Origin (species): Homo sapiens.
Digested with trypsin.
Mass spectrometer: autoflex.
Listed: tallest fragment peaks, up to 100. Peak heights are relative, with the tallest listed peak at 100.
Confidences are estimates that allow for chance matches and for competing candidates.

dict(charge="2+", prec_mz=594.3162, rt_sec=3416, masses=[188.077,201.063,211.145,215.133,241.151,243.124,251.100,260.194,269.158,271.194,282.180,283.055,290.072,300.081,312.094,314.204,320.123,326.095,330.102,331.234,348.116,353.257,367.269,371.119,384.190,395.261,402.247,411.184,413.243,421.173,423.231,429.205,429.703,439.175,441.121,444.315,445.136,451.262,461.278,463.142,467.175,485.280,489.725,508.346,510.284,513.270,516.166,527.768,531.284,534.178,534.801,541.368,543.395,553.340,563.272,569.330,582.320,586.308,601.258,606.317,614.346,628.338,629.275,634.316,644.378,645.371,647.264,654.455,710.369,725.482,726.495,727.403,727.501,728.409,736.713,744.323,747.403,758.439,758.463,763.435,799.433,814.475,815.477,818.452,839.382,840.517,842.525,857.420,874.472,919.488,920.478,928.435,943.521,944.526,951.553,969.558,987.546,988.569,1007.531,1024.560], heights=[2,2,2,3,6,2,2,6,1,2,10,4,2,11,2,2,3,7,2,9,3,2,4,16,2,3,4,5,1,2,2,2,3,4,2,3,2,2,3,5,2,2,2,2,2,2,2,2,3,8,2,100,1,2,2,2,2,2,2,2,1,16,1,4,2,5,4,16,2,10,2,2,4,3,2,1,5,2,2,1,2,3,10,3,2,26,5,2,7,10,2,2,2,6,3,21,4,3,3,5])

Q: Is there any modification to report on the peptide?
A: Yes, the peptide has dioxidation on W1.

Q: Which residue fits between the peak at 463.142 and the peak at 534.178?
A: Gap: 71.036 | Match: alanine (A) | Residue mass: 71.037

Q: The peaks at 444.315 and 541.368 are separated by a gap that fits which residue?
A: Difference 97.053, in line with proline (P) (residue mass 97.053).

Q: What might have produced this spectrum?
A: {"W[Dioxidation]EDAIPLALK": "90%"}

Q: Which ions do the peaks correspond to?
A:
260.194 y2+
271.194 y5++
282.180 AIP internal
314.204 y3-NH3+
320.123 a2+
330.102 b2-H2O+
331.234 y3+
348.116 b2+
395.261 AIPL internal
444.315 y4+
445.136 b3-H2O+
463.142 b3+
485.280 y9++
516.166 b4-H2O+
534.178 b4+
541.368 y5+
647.264 b5+
654.455 y6+
725.482 y7+
744.323 b6+
839.382 b7-H2O+
840.517 y8+
857.420 b7+
928.435 b8+
951.553 y9-H2O+
969.558 y9+

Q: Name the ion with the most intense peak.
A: m/z 541.368 is due to y5+, that is, the last 5 residues (PLALK), charge 1+.

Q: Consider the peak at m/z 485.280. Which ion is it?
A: m/z 485.280 is assigned as y9++, that is, the last 9 residues (EDAIPLALK), charge 2+.

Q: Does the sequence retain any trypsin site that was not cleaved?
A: Zero.

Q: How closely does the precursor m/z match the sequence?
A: The deviation from the calculated m/z of 594.3190 is -4.7 ppm.